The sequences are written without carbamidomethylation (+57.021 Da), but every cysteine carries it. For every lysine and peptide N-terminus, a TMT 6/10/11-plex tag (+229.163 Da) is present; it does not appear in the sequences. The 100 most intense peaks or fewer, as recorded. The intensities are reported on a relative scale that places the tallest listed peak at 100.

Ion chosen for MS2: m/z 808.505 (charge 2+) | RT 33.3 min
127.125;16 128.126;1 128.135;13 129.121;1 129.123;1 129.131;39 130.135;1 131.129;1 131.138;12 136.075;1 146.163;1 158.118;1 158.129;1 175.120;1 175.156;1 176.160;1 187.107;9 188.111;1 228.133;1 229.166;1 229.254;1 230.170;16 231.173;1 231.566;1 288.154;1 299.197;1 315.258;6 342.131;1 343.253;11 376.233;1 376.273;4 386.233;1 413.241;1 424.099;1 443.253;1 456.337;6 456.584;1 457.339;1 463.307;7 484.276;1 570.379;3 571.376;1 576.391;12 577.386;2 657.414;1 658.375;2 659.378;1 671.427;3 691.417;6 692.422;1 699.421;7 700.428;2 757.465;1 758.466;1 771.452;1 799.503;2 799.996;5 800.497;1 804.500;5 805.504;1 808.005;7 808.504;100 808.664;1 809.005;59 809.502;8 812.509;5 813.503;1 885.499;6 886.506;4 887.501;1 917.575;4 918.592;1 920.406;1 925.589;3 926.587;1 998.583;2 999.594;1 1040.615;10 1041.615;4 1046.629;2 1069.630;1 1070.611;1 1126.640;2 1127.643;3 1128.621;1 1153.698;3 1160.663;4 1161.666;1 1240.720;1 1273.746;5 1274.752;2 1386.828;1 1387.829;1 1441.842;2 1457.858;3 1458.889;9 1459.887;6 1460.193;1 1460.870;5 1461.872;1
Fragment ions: 376.273 (y1 +K), 463.307 (y2 +S), 576.391 (y3 +L), 691.417 (y4 +D), 804.500 (y5 +L), 917.575 (y6 +L), 1046.629 (y7 +E), 1160.663 (y8 +N), 1273.746 (y9 +L), 343.253 (b1 +L), 456.337 (b2 +L), 570.379 (b3 +N), 699.421 (b4 +E), 812.509 (b5 +L), 925.589 (b6 +L), 1040.615 (b7 +D), 1153.698 (b8 +L), 1240.720 (b9 +S), 315.258 (a1), 671.427 (a4), 799.503 (precursor-H2O(2+)), 799.996 (precursor-NH3(2+)), 808.504 (precursor(2+)), 228.133 (internal LN), 230.170 (tag ion), 127.125 (tag reporter), 128.126 (tag reporter), 128.135 (tag reporter), 129.131 (tag reporter), 130.135 (tag reporter), 131.138 (tag reporter), 231.173 (tag ion iso1), 457.339 (b2 iso1), 692.422 (y4 iso1), 700.428 (b4 iso1), 800.497 (precursor-NH3(2+) iso1), 805.504 (y5 iso1), 809.005 (precursor(2+) iso1), 809.502 (precursor(2+) iso2), 926.587 (b6 iso1), 1041.615 (b7 iso1), 1161.666 (y8 iso1), 1274.752 (y9 iso1)
ID: LLNELLDLSK, high, 99%
PTMs: only the fixed ones | Molecular formula: C68[13C]8H132N14[15N]2O21

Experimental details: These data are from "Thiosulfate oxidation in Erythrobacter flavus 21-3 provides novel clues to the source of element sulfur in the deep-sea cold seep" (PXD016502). Sample: Qipengyuania flava. Sample details: strain: 21-3; genome: CP032228; material: cells; genotype: wild type; medium: 2216E marine broth in artificial seawater. Proteins were proteolysed with trypsin. Data were collected with HCD fragmentation on Q Exactive Plus.